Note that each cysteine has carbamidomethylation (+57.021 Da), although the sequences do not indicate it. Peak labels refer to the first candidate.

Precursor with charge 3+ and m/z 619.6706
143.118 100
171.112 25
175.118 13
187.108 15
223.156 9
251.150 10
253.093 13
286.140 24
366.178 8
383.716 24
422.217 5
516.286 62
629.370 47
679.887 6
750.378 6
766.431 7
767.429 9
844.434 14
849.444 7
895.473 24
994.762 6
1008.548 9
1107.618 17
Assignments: y1 175.12; y4 516.29; y5 629.37; y6 766.43; y6++ 383.72; y7 895.47; y8 1008.55; y9 1107.62; b2 171.11; b3 286.14; b7 750.38; b8 849.44; a2 143.12; internal HL-CO 223.16; internal HL 251.15; internal DH 253.09; internal DHL 366.18
First choice: GLDVDHLVIEHINVQR, probability 99%
PTMs: none
Elemental formula: C81H133N25O25
Theoretical neutral mass: 1855.9904 Da
Bonds covered: 9 of 15
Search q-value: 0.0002
From protein: Large ribosomal subunit protein uL22 (rpl-17, Q9BL19)
Protein positions: 108-123
Protein's organism: Caenorhabditis elegans
Stretches of unproven order: G1-L2, V4-L7, N13-Q15

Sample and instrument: The sample material stems from Caenorhabditis elegans. The sample: material: whole worm lysate, RNA bait pulldown; time: gravid adult; medium: NGM plates with E. coli HB101. Protein digestion was performed with trypsin. The peptides were measured on Q Exactive. Processing: isotope clusters collapsed and converted to charge 1; other peaks left as measured.